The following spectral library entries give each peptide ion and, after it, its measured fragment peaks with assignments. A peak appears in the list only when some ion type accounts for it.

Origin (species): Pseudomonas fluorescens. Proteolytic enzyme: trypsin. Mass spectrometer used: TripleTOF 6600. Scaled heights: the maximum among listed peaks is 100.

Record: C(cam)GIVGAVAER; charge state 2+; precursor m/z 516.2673
871.502:5.3 (y9)
814.476:7.5 (y8)
701.391:81.8 (y7)
602.321:100.0 (y6)
545.312:3.7 (y5)
474.264:3.8 (y4)
430.208:8.1 (b4)
331.146:22.3 (b3)
228.134:3.0 (internal-VGA)
218.059:7.9 (b2)
175.118:4.1 (y1)
86.096:8.8 (imm. L/I)
Confidence: 99%